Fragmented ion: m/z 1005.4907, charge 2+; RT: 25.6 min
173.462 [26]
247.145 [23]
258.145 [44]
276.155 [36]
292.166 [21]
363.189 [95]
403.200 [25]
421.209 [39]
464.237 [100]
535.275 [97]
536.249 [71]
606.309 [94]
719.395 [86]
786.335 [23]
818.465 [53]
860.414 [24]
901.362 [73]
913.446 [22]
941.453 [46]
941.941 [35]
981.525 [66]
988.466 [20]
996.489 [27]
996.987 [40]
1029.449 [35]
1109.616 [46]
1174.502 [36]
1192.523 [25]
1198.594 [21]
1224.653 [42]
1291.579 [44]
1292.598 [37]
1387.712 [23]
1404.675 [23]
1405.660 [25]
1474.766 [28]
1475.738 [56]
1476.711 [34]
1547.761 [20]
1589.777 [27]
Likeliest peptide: KYEDSYDKYVLAATSEK, almost certain
Chemical formula: C90H136N20O32 | Theoretical neutral mass: 2008.9630 Da | Precursor error: +1.9 ppm | Share of listed intensity explained: 76% | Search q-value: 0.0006 | Organism: Fusobacterium nucleatum
Ion assignments:
- 258.145: y2-H2O
- 276.155: y2
- 292.166: b2
- 363.189: y3
- 403.200: b3-H2O
- 421.209: b3
- 464.237: y4
- 535.275: y5
- 606.309: y6
- 719.395: y7
- 786.335: b6
- 818.465: y8
- 901.362: b7
- 941.453: y16 2+
- 981.525: y9
- 996.489: precursor-H2O 2+
- 996.987: precursor-NH3 2+
- 1029.449: b8
- 1109.616: y10
- 1174.502: b9-H2O
- 1192.523: b9
- 1224.653: y11
- 1291.579: b10
- 1387.712: y12
- 1404.675: b11
- 1474.766: y13
- 1589.777: y14

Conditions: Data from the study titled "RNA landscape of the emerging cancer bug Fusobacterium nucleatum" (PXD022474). The sample analysed here came from Fusobacterium nucleatum subsp. nucleatum ATCC 23726. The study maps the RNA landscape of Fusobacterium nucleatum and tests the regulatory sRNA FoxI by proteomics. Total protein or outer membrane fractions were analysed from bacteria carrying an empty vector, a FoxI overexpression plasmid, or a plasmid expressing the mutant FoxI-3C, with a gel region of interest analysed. The sample: strain: ATCC 23726. The proteins underwent trypsin digestion. Acquisition: HCD on Orbitrap Fusion.